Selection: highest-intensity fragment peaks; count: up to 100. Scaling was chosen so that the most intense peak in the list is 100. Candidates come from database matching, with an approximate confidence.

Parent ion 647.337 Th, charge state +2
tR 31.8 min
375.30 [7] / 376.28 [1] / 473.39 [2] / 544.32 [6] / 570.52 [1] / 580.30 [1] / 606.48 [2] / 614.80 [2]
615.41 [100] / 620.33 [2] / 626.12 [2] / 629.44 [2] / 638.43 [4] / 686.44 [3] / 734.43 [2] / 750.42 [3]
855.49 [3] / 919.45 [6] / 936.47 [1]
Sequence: (tmt)-QADM(ox)LDSLR
Est. probability: 0.90
Modified residues: a TMT 6/10/11-plex tag on the N-terminus and oxidation on M4; Explained intensity: 15%; Bonds covered: 2 of 8; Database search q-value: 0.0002; Protein's organism: Homo sapiens; Measured neutral mass: 1292.659 Da; Residues the ladder does not order: Q1-D3, M4-D6, S7-R9
Matched peaks:
375.30	y3
376.28	y3 13C
473.39	y4-NH3
544.32	b3
638.43	p-H2O²⁺
750.42	y6

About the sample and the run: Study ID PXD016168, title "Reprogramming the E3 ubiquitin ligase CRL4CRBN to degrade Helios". The sample derives from Homo sapiens. Sample conditions: run type: fraction series; strain: Jurkat; material: cells; health: T-cell acute lymphoblastic leukemia cell line; time: 4 hours; tmt channels: vehicle (DMSO) x3, ALV1 1 µM, ALV2 1 µM; fraction: 9. Enzymatic digestion was performed using trypsin. Fragmentation was carried out by CID, with Orbitrap Fusion Lumos as the instrument. The fragment scans are low resolution (about ±0.5 m/z).